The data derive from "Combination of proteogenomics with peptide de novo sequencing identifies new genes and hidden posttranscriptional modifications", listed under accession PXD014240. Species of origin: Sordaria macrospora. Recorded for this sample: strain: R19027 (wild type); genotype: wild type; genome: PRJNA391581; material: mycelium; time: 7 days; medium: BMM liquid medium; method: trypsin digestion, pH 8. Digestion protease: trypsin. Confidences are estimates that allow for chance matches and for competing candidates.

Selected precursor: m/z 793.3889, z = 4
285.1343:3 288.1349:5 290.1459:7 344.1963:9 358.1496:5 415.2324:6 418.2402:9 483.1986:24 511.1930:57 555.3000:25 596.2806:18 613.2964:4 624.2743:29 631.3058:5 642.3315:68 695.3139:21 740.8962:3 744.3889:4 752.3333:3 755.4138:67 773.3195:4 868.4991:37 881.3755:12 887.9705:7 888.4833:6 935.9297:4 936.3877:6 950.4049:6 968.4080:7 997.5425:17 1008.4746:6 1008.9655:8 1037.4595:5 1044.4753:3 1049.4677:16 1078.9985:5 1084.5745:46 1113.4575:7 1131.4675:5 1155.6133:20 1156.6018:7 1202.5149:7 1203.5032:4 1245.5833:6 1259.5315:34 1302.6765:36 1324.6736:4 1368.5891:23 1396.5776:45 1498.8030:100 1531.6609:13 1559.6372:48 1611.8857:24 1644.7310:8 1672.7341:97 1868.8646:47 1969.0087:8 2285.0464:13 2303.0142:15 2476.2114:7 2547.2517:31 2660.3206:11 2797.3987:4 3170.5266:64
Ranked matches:
1. (pyro)-QDFHIAGESYAGHYIPVFASEILSHKDR | near certain, 99%
Modified residues: cyclisation to pyroglutamate on the N-terminus | Formula: C145H208N38O43 | Explained intensity: 93% | Species: Sordaria macrospora | Neutral mass: 3169.526 Da | Order not shown by the fragments: Q1-F3, P16-V17, D27-R28
Assigned peaks: 290.15 [y2], 418.24 [y3], 555.30 [y4], 642.33 [y5], 755.41 [y6], 868.50 [y7], 997.54 [y8], 1084.57 [y9], 1155.61 [y10], 1302.68 [y11], 1498.80 [y13], 1611.89 [y14], 887.97 [y15^2], 1969.01 [y17], 2476.21 [y22], 2547.25 [y23], 2660.32 [y24], 2797.40 [y25], 511.19 [b4], 624.27 [b5], 695.31 [b6], 752.33 [b7], 881.38 [b8], 968.41 [b9], 1131.47 [b10], 1202.51 [b11], 1259.53 [b12], 1396.58 [b13], 1559.64 [b14], 1672.73 [b15], 1868.86 [b17], 1008.47 [b18^2], 2303.01 [b21], 740.90 [y13-18^2], 950.40 [b9-18], 1113.46 [b10-18], 1079.00 [b20-17^2], 2285.05 [b21-18], 483.20 [a4], 596.28 [a5], 1368.59 [a13], 1531.66 [a14], 1644.73 [a15], 3170.53 [p], 285.13 [FH internal], 344.20 [PVF internal], 358.15 [GHY internal], 415.23 [PVFA internal], 631.31 [PVFASE internal]